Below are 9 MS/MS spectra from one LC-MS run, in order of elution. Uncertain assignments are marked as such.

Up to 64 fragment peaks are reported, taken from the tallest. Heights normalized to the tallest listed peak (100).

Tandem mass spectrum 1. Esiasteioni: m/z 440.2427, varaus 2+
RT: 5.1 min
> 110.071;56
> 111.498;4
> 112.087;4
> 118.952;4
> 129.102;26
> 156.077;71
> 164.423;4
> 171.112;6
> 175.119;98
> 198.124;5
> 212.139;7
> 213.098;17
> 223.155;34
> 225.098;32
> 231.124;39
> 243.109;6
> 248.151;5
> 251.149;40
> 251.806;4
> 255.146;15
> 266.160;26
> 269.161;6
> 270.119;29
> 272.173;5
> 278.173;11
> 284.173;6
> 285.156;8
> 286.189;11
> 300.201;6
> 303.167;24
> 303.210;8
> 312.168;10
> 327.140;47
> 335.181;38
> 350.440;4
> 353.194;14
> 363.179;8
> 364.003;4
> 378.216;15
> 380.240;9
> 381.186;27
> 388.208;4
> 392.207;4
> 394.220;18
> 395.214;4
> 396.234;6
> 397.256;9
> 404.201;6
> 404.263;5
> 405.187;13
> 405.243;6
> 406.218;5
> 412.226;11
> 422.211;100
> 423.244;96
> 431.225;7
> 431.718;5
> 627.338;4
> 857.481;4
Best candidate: unknown

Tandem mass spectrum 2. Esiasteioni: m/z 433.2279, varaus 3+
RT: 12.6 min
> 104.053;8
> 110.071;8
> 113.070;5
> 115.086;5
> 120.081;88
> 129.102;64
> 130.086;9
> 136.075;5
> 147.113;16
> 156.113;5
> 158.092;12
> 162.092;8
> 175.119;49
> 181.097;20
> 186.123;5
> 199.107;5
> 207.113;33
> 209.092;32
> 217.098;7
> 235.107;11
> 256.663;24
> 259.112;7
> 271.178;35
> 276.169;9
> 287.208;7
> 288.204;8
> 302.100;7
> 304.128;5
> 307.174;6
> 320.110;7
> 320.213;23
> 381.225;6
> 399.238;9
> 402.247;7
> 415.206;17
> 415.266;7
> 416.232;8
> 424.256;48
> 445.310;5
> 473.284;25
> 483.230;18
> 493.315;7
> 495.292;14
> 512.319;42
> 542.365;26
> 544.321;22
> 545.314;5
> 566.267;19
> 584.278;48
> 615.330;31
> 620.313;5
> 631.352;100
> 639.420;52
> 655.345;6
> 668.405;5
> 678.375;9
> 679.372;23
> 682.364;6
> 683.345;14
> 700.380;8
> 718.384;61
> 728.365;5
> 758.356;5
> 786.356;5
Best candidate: no confident match

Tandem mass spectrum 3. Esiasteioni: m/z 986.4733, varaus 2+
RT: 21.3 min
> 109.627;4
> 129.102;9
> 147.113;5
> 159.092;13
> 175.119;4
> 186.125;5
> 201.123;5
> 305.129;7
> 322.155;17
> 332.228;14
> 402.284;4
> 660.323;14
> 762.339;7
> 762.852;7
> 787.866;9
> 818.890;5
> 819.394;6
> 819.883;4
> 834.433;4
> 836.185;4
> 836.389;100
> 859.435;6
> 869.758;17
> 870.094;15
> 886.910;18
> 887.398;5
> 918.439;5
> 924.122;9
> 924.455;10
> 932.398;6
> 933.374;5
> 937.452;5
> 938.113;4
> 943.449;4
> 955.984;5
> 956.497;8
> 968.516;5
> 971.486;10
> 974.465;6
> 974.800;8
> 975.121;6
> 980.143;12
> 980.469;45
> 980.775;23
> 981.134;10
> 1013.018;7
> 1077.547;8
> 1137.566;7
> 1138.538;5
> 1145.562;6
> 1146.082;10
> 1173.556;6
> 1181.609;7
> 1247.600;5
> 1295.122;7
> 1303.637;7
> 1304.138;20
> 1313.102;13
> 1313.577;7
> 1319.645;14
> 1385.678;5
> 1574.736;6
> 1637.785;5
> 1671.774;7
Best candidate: unassigned

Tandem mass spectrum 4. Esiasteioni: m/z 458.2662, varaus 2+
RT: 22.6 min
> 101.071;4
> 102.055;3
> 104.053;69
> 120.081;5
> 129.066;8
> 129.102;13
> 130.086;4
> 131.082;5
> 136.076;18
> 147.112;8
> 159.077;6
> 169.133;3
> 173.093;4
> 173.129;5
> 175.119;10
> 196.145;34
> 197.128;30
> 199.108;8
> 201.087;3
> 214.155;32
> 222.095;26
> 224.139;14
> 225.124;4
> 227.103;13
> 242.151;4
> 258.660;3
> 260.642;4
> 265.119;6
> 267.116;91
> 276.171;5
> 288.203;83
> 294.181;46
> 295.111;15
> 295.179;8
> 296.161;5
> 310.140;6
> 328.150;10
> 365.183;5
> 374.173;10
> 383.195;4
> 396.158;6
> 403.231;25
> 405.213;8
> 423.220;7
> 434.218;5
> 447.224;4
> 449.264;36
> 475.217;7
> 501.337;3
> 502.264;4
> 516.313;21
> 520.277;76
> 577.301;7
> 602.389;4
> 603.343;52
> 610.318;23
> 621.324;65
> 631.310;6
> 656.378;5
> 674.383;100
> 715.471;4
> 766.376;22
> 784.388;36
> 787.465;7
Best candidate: QIASIDLR
Certainty: firm, 99%
Other possibilities: none
PTMs: none
Protein: Polysaccharide export protein (Amuc_2077, B2UPB5)
Fragment annotation: a1 at 101.071, y1 at 175.119, a2 at 214.155, b2-H2O at 224.139, b2-NH3 at 225.124, b2 at 242.151, y4^2 at 258.660, y2 at 288.203, b3-H2O at 295.179, b3-NH3 at 296.161, b4-NH3 at 383.195, y3 at 403.231, p-H2O^2 at 449.264, y4 at 516.313, y5 at 603.343, b6-H2O at 610.318, y6-H2O at 656.378, y6 at 674.383, y7 at 787.465
Apparently also in the isolation window: MYTPEFK/2 at m/z 458.22, with y1 at 147.112, y2 at 294.181, b2 at 295.111, b3 at 396.158, y4 at 520.277, y5 at 621.324, y6 at 784.388

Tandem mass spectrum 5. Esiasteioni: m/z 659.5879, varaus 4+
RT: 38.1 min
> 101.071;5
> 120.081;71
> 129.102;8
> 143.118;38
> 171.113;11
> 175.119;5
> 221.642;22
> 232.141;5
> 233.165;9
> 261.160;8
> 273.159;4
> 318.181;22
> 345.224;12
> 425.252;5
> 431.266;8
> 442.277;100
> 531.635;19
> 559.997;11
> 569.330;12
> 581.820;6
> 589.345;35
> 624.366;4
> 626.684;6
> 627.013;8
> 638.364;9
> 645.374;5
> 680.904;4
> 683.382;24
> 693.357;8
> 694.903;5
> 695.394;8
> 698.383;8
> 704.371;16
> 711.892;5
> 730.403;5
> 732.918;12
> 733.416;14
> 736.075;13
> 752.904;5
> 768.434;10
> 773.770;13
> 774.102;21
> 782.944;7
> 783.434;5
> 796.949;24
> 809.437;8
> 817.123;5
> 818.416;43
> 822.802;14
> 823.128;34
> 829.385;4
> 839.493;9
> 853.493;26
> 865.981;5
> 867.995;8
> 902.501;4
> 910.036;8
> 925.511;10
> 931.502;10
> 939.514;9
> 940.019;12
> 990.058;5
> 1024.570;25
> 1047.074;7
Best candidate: none found
Seems to contain ions of: GLFLIDKDGIVRHQLINDFPLGR/4 at m/z 659.88, with b2 at 171.113, y1 at 175.119, y2 at 232.141, b3 at 318.181, y3 at 345.224, b4 at 431.266, y4 at 442.277, y5 at 589.345, y6 at 704.371, y7 at 818.416, b8 at 902.501, y8 at 931.502

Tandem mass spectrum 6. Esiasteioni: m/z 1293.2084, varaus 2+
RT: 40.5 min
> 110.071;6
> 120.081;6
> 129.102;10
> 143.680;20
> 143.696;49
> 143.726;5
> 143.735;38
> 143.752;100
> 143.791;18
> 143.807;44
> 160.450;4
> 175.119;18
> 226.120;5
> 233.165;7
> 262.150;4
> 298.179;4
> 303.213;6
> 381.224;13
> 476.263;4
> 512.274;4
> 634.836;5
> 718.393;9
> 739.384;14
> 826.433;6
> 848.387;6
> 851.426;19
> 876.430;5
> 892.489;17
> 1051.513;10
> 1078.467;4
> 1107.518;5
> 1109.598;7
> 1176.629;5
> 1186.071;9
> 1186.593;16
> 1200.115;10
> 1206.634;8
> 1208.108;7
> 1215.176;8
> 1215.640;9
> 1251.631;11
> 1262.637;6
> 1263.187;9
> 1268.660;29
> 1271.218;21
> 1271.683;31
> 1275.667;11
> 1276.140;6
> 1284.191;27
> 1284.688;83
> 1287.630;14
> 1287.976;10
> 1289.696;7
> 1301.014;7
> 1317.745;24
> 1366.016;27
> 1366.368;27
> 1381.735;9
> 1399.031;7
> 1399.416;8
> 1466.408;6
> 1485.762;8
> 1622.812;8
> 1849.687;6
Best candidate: [Gln->pyro-Glu]-QLRPLTAEVNVLPPVVHGSAMFAR
Certainty: good, 90%
Other possibilities: none
PTMs: cyclisation to pyroglutamate on the N-terminus
Protein: Polyribonucleotide nucleotidyltransferase (pnp, B2UNA9)
Fragment annotation: immonium H at 110.071, immonium F at 120.081, y1 at 175.119, b3 at 381.224, int(PLTAE) at 512.274, y12^2 at 634.836, y8 at 876.430, b8 at 892.489, y12-NH3 at 1251.631, y12 at 1268.660, p-H2O^2 at 1284.191, p-NH3^2 at 1284.688, b12 at 1317.745, y13 at 1381.735

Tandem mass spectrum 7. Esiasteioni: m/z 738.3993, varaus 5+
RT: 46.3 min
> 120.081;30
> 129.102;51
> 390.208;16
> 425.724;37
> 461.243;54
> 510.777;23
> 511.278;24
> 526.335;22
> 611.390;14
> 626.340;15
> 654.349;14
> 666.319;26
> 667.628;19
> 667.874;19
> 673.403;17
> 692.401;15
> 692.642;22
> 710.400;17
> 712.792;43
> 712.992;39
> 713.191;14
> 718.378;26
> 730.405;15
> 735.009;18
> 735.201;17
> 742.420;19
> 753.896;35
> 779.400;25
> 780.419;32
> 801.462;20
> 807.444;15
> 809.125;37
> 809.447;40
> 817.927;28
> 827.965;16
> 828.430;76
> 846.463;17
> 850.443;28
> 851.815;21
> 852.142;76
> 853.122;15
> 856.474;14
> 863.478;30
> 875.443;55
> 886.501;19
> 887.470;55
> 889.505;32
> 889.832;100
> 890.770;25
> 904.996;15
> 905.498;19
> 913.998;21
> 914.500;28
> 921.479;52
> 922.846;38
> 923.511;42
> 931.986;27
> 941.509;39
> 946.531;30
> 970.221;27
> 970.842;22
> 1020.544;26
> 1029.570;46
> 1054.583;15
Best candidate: unknown

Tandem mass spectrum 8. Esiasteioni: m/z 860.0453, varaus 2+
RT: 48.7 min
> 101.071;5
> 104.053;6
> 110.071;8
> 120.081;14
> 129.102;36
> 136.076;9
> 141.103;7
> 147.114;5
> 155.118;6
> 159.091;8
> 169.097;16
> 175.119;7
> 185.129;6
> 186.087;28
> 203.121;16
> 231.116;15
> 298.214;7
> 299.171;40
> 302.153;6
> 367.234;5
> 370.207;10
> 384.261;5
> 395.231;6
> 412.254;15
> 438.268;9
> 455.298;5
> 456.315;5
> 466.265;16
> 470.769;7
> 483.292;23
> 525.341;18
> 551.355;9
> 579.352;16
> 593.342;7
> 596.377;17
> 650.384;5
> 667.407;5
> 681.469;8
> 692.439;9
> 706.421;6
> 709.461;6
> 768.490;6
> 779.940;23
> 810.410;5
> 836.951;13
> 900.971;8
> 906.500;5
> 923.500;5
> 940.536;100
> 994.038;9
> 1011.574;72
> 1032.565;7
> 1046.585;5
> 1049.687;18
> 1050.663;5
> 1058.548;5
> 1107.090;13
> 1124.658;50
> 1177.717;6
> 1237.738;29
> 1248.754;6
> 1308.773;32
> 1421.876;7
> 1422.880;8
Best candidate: AGVPILLGRK[Acetyl]EVIRR
Certainty: tentative, 50%
Other possibilities: none
Fragment annotation: a2 at 101.071, y1 at 175.119, b5 at 438.268, b6 at 551.355

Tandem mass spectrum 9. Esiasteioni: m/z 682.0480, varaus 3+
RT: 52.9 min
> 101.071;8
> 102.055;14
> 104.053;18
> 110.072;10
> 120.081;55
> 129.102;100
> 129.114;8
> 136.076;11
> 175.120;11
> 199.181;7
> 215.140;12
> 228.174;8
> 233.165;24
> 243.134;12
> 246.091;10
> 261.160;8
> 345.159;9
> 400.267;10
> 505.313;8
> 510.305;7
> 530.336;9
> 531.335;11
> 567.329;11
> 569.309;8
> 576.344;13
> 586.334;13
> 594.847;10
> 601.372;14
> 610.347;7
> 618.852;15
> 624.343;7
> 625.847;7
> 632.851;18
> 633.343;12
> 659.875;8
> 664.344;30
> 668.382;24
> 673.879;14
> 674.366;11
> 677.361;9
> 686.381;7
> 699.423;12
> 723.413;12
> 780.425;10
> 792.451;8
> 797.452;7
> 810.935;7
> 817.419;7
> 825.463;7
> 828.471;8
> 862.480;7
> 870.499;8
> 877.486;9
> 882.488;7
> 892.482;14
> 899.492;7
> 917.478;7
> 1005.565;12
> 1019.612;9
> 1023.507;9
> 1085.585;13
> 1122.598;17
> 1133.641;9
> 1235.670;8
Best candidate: no peptide assigned

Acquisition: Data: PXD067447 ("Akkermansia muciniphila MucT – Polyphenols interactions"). Sample species: Akkermansia muciniphila ATCC BAA-835. The proteins had been digested by trypsin. Acquisition details: instrument Orbitrap Exploris 480, fragmentation HCD.